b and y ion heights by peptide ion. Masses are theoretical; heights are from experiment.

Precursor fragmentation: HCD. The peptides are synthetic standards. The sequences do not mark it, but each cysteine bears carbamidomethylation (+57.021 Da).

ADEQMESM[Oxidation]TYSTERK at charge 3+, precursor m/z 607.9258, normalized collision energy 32
147.113 -> I=700 y1
187.071 -> I=915 b2
303.214 -> I=286 y2
316.114 -> I=171 b3
392.203 -> I=87 y6++
432.257 -> I=95 y3
442.727 -> I=60 y7++
444.173 -> I=99 b4
516.245 -> I=122 y8++
533.304 -> I=269 y4
559.761 -> I=569 y9++
620.336 -> I=989 y5
624.282 -> I=726 y10++
689.802 -> I=999 y11++
753.832 -> I=237 y12++
783.400 -> I=556 y6
818.353 -> I=286 y13++
875.867 -> I=167 y14++
884.447 -> I=629 y7
1031.483 -> I=88 y8
1118.515 -> I=329 y9
1247.557 -> I=172 y10
1378.598 -> I=69 y11

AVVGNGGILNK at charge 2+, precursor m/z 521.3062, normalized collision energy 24
147.113 -> I=37 y1
171.113 -> I=582 b2
261.156 -> I=103 y2
270.181 -> I=139 b3
327.203 -> I=47 b4
358.208 -> I=25 y7++
374.240 -> I=82 y3
386.719 -> I=7 y8++
436.253 -> I=690 y9++
441.246 -> I=24 b5
485.788 -> I=48 y10++
487.324 -> I=13 y4
498.267 -> I=18 b6
544.345 -> I=52 y5
555.289 -> I=6 b7
601.367 -> I=155 y6
668.373 -> I=20 b8
715.410 -> I=198 y7
772.431 -> I=913 y8
781.457 -> I=21 b9
871.500 -> I=999 y9
895.500 -> I=11 b10
970.568 -> I=7 y10

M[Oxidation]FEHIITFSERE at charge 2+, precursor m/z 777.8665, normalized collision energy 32
148.060 -> I=14 y1
295.111 -> I=154 b2
304.162 -> I=97 y2
424.154 -> I=208 b3
433.204 -> I=28 y3
520.236 -> I=106 y4
561.213 -> I=297 b4
566.293 -> I=253 y9++
630.815 -> I=77 y10++
667.305 -> I=164 y5
674.297 -> I=157 b5
704.340 -> I=98 b11++
704.349 -> I=98 y11++
768.352 -> I=518 y6
787.381 -> I=70 b6
881.436 -> I=999 y7
888.428 -> I=23 b7
994.520 -> I=523 y8
1035.497 -> I=9 b8
1131.579 -> I=314 y9
1251.571 -> I=7 b10
1260.622 -> I=114 y10
1407.673 -> I=18 b11
1407.690 -> I=18 y11

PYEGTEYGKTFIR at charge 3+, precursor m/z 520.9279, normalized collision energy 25
175.119 -> I=42 y1
261.123 -> I=190 b2
268.663 -> I=10 y4++
288.203 -> I=12 y2
332.711 -> I=21 y5++
361.221 -> I=38 y6++
390.166 -> I=70 b3
435.271 -> I=40 y3
442.753 -> I=155 y7++
447.187 -> I=11 b4
507.274 -> I=19 y8++
513.232 -> I=6 b9++
536.319 -> I=167 y4
548.235 -> I=15 b5
557.798 -> I=25 y9++
563.756 -> I=8 b10++
586.309 -> I=310 y10++
637.290 -> I=3 b11++
650.830 -> I=999 y11++
664.414 -> I=25 y5
677.278 -> I=73 b6
693.832 -> I=3 b12++
721.436 -> I=92 y6
732.362 -> I=811 y12++
840.341 -> I=14 b7
884.499 -> I=40 y7
897.362 -> I=11 b8
1013.541 -> I=13 y8
1025.457 -> I=5 b9
1114.589 -> I=3 y9
1171.611 -> I=16 y10

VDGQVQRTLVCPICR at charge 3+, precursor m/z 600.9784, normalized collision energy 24
175.119 -> I=31 y1
215.103 -> I=333 b2
272.124 -> I=41 b3
273.147 -> I=100 y4++
335.150 -> I=29 y2
353.162 -> I=232 y5++
400.183 -> I=137 b4
402.696 -> I=65 y6++
442.733 -> I=113 b8++
448.234 -> I=28 y3
459.238 -> I=9 y7++
499.275 -> I=235 b9++
545.286 -> I=765 y4
548.809 -> I=119 b10++
587.813 -> I=132 y9++
627.310 -> I=18 b6
628.824 -> I=55 b11++
651.842 -> I=533 y10++
701.376 -> I=620 y11++
705.317 -> I=660 y5
765.406 -> I=125 y12++
783.411 -> I=27 b7
793.916 -> I=999 y13++
804.385 -> I=429 y6
851.430 -> I=845 y14++
884.458 -> I=55 b8
917.470 -> I=23 y7
997.543 -> I=150 b9
1018.517 -> I=21 y8
1096.611 -> I=113 b10
1256.642 -> I=33 b11

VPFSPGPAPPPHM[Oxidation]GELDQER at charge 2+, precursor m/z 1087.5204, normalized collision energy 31
175.119 -> I=296 y1
197.128 -> I=235 b2
344.197 -> I=102 b3
431.229 -> I=486 b4
432.220 -> I=470 y3
528.282 -> I=95 b5
547.247 -> I=129 y4
585.303 -> I=221 b6
660.331 -> I=131 y5
662.801 -> I=133 y11++
711.328 -> I=999 y12++
753.393 -> I=561 b8
795.372 -> I=104 y14++
823.883 -> I=117 y15++
846.395 -> I=174 y7
850.446 -> I=81 b9
872.410 -> I=910 y16++
915.926 -> I=265 y17++
989.460 -> I=101 y18++
1037.986 -> I=228 y19++
1227.542 -> I=152 y10
1324.595 -> I=242 y11
1421.648 -> I=827 y12
1743.812 -> I=154 y16

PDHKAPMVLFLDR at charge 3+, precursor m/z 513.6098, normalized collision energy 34
175.119 -> I=328 y1
213.087 -> I=76 b2
239.624 -> I=9 b4++
275.143 -> I=33 b5++
275.653 -> I=45 y4++
290.146 -> I=104 y2
323.669 -> I=144 b6++
332.195 -> I=28 y5++
350.146 -> I=77 b3
389.189 -> I=255 b7++
403.230 -> I=425 y3
438.723 -> I=198 b8++
447.249 -> I=7 y7++
478.241 -> I=75 b4
495.265 -> I=52 b9++
495.776 -> I=68 y8++
549.278 -> I=150 b5
550.298 -> I=999 y4
568.800 -> I=8 b10++
595.342 -> I=10 y10++
663.382 -> I=697 y5
663.871 -> I=30 y11++
721.385 -> I=12 y12++
762.451 -> I=227 y6
777.371 -> I=84 b7
876.440 -> I=69 b8
893.491 -> I=50 y7
989.524 -> I=15 b9
990.544 -> I=68 y8
1061.581 -> I=40 y9
1189.676 -> I=12 y10

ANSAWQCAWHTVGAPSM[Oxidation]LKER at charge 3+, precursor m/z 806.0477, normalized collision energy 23
175.119 -> I=75 y1
186.087 -> I=245 b2
273.119 -> I=214 b3
344.156 -> I=183 b4
438.734 -> I=218 y7++
502.763 -> I=139 y9++
530.236 -> I=111 b5
657.278 -> I=77 b11++
671.351 -> I=243 y12++
706.812 -> I=88 b12++
764.390 -> I=178 y13++
770.841 -> I=96 b14++
799.909 -> I=80 y14++
876.461 -> I=312 y7
879.924 -> I=593 y15++
943.954 -> I=578 y16++
1004.519 -> I=286 y9
1036.993 -> I=999 y17++
1072.512 -> I=354 y18++
1103.588 -> I=80 y10
1116.028 -> I=455 y19++

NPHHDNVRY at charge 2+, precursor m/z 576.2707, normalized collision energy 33
182.081 -> I=390 y1
212.103 -> I=70 b2
338.182 -> I=32 y2
349.162 -> I=47 b3
402.193 -> I=411 y6++
437.251 -> I=18 y3
470.723 -> I=999 y7++
485.734 -> I=41 b8++
486.221 -> I=53 b4
519.249 -> I=128 y8++
551.294 -> I=157 y4
666.321 -> I=327 y5
803.379 -> I=750 y6
940.438 -> I=134 y7

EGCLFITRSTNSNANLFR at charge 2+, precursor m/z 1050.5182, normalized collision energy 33
175.119 -> I=999 y1
187.071 -> I=30 b2
322.187 -> I=154 y2
347.102 -> I=859 b3
435.271 -> I=145 y3
460.186 -> I=230 b4
549.314 -> I=118 y4
607.254 -> I=223 b5
620.352 -> I=106 y5
640.329 -> I=75 y11++
690.853 -> I=58 y12++
720.339 -> I=93 b6
734.394 -> I=64 y6
740.846 -> I=35 b13++
747.395 -> I=61 y13++
776.365 -> I=96 b14++
820.929 -> I=100 y14++
821.426 -> I=225 y7
833.386 -> I=44 b15++
877.471 -> I=99 y15++
889.928 -> I=89 b16++
935.469 -> I=150 y8
957.486 -> I=33 y16++
977.487 -> I=172 b8
985.997 -> I=842 y17++
1036.517 -> I=269 y9
1064.519 -> I=52 b9
1123.549 -> I=520 y10
1165.567 -> I=61 b10
1279.610 -> I=89 b11
1366.642 -> I=54 b12
1480.685 -> I=89 b13
1551.722 -> I=72 b14
1665.765 -> I=105 b15
1778.849 -> I=57 b16
1925.917 -> I=99 b17

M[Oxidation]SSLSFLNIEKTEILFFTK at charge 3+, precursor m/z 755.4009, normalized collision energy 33
147.113 -> I=324 y1
235.075 -> I=999 b2
248.160 -> I=681 y2
322.107 -> I=179 b3
395.229 -> I=464 y3
542.297 -> I=482 y4
655.381 -> I=343 y5
741.914 -> I=231 y12++
768.465 -> I=243 y6
798.456 -> I=349 y13++
871.990 -> I=450 y14++
896.418 -> I=82 b8
897.508 -> I=231 y7
915.506 -> I=863 y15++
972.048 -> I=282 y16++
998.556 -> I=510 y8
1015.564 -> I=297 y17++
1059.080 -> I=163 y18++
1126.651 -> I=321 y9
1255.693 -> I=552 y10
1368.777 -> I=163 y11
1482.820 -> I=251 y12
1595.904 -> I=95 y13